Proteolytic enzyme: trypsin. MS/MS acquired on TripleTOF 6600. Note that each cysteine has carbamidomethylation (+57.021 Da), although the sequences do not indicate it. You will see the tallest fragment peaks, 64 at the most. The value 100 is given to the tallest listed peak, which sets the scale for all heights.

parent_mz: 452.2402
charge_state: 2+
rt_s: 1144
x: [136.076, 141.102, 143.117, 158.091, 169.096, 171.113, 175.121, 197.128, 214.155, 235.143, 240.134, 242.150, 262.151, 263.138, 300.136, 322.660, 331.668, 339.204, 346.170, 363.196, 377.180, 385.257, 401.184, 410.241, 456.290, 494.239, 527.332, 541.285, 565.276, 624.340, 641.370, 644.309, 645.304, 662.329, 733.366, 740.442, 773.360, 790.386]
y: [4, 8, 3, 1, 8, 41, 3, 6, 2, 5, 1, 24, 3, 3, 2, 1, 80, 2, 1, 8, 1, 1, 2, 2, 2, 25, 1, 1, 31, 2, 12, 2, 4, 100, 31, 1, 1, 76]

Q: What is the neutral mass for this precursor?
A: Computed: 902.466 Da. Method: (m/z − 1.00728) × 2.

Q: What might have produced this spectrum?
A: IGAPAMTSR (confidence 0.99)

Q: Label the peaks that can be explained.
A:
141.102 → internal AP-CO
143.117 → a2
158.091 → y1-NH3
169.096 → internal AP
171.113 → b2
175.121 → y1
214.155 → a3
240.134 → internal APA
242.150 → b3
262.151 → y2
300.136 → internal PAM
322.660 → y6-H2O^2
331.668 → y6^2
339.204 → b4
346.170 → y3-NH3
363.196 → y3
401.184 → internal PAMT
410.241 → b5
494.239 → y4
541.285 → b6
565.276 → y5
645.304 → y6-NH3
662.329 → y6
733.366 → y7
773.360 → y8-NH3
790.386 → y8

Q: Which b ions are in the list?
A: b2, b3, b4, b5 and b6.

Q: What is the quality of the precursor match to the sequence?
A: The calculated m/z comes out at 452.2395, for an error of +1.6 ppm.

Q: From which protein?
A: Serine hydroxymethyltransferase (LOC101491885, A0A1S2YB61), residues 390 to 398.

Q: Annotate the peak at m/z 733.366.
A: At m/z 733.366 the ion is y7, which denotes the last 7 residues (APAMTSR), charge 1+.